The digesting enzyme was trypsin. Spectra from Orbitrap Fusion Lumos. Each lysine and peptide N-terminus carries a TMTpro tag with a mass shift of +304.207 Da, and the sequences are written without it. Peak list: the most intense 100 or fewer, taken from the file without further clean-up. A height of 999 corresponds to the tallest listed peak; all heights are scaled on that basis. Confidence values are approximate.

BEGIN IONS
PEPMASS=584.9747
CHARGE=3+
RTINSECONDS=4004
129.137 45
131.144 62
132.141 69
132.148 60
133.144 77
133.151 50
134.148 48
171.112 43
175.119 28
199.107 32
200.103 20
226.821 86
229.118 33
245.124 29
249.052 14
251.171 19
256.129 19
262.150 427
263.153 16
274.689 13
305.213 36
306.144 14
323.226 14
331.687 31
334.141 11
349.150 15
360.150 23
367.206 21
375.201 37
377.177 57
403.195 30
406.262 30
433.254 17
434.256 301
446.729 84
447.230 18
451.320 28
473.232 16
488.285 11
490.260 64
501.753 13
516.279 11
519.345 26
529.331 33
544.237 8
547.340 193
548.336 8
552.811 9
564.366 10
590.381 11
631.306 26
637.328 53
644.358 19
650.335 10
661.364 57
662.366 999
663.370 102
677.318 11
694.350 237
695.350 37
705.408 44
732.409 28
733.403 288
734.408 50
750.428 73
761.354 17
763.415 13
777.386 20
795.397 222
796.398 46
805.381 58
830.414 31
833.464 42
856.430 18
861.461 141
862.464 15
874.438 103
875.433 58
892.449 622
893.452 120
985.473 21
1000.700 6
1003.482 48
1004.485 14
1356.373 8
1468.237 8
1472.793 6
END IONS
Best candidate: ELDAQPTGFLDSR
Confidence in the match: 99%
Chemical formula: C70[13C]7H122N18[15N]2O26
Theoretical neutral mass: 1751.9015 Da
Error: +0.5 ppm
Share of listed intensity explained: 87%
Backbone bonds with an ion: 12 of 12
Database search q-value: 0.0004
Observed mass: 1751.902 Da
Annotation:
| m/z | ion |
|---|---|
| 129.137 | reporter ion |
| 131.144 | reporter ion |
| 132.141 | reporter ion |
| 132.148 | reporter ion |
| 133.144 | reporter ion |
| 133.151 | reporter ion |
| 134.148 | reporter ion |
| 171.112 | internal PT-CO |
| 175.119 | y1 |
| 199.107 | internal PT |
| 200.103 | internal AQ |
| 229.118 | internal LD |
| 245.124 | y2-NH3 |
| 256.129 | internal PTG |
| 262.150 | y2 |
| 263.153 | y2 iso1 |
| 305.213 | whole tag |
| 306.144 | internal TGF |
| 360.150 | y3-NH3 |
| 377.177 | y3 |
| 403.195 | internal PTGF |
| 406.262 | a1 |
| 434.256 | b1 |
| 446.729 | y8++ |
| 447.230 | y8++ iso1 |
| 473.232 | y4-NH3 |
| 490.260 | y4 |
| 501.753 | y9-H2O++ |
| 516.279 | internal PTGFL |
| 519.345 | a2 |
| 529.331 | b2-H2O |
| 547.340 | b2 |
| 631.306 | internal PTGFLD |
| 637.328 | y5 |
| 644.358 | b3-H2O |
| 662.366 | b3 |
| 663.370 | b3 iso1 |
| 677.318 | y6-NH3 |
| 694.350 | y6 |
| 695.350 | y6 iso1 |
| 705.408 | a4 |
| 733.403 | b4 |
| 734.408 | b4 iso1 |
| 777.386 | y7-H2O |
| 795.397 | y7 |
| 796.398 | y7 iso1 |
| 833.464 | a5 |
| 861.461 | b5 |
| 862.464 | b5 iso1 |
| 874.438 | y8-H2O |
| 892.449 | y8 |
| 893.452 | y8 iso1 |
| 1003.482 | y9-NH3 |
| 1004.485 | y9-NH3 iso1 |